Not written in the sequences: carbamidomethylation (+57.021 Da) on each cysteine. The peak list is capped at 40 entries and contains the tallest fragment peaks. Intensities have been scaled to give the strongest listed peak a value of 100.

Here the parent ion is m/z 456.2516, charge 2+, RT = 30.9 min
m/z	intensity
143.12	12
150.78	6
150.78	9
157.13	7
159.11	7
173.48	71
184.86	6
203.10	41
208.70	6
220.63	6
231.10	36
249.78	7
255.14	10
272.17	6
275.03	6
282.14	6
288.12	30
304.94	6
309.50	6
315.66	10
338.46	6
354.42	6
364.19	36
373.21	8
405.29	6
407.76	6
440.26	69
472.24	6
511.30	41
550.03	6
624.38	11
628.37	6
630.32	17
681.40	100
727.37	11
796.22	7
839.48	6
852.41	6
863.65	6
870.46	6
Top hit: TEGLAPAPR
Est. probability: 0.99
Not ruled out: n/a
Modifications: none
Molecular formula: C39H66N12O13
Calculated monoisotopic mass: 910.4872 Da
Precursor error: +1.6 ppm
Matched intensity: 54%
Bond coverage: 5 of 8
Source protein: Galactose oxidase (CHLRE_16g685500v5, A0A2K3CUS2)
Observed mass: 910.489 Da
Order not shown by the fragments: T1-E2, P6-A7, P8-R9
Annotation: 272.17 = y2; 440.26 = y4; 220.63 = y4++; 511.30 = y5; 624.38 = y6; 681.40 = y7; 231.10 = b2; 288.12 = b3; 472.24 = b5; 255.14 = y2-NH3; 203.10 = a2

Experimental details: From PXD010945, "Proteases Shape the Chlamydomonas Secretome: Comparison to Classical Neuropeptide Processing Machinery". Material from Chlamydomonas reinhardtii was analysed. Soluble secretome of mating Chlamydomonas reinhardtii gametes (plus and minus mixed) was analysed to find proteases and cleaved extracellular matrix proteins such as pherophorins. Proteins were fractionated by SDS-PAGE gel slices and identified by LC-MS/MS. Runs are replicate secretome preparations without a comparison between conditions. Conditions of this sample: material: soluble secretome of mating gametes; extract: SDS-PAGE gel slice, tryptic digest. The sample was digested using trypsin. Mass spectrometer: Orbitrap Fusion. Fragmentation method: HCD.